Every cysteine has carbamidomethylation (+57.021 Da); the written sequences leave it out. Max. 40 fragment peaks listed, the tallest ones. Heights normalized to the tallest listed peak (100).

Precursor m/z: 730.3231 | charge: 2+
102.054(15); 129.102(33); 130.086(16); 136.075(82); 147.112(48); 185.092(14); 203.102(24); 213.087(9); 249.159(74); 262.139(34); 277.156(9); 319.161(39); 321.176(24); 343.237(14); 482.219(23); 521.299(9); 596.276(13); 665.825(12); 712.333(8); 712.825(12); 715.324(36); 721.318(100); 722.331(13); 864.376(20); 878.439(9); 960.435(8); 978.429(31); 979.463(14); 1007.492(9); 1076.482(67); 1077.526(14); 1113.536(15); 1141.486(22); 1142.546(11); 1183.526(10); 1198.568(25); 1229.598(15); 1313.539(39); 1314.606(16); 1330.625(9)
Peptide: [Acetyl]-STNSRFENYGDK, probability 99%
Mass error: -4.0 ppm
Explained intensity: 56%
Backbone bonds with an ion: 6 of 11
From protein: Heterogeneous nuclear ribonucleoprotein U-like protein 1 (HNRNPUL1, Q9BUJ2)
Measured neutral mass: 1458.632 Da
Stretches of unproven order: T2-E7
Peaks accounted for: 721.32 = prec-H2O++; 136.08 = imm. Y; 147.11 = y1; 1313.54 = b11; 319.16 = y3; 262.14 = y2; 129.10 = y1-H2O; 978.43 = b8; 203.10 = a2; 482.22 = y4; 1141.49 = b9; 864.38 = b7; 130.09 = y1-NH3; 102.05 = a1; 596.28 = y5; 213.09 = b2-H2O; 1330.63 = y11

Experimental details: The analysed material came from Homo sapiens. The proteins underwent trypsin digestion. Fragmentation by HCD.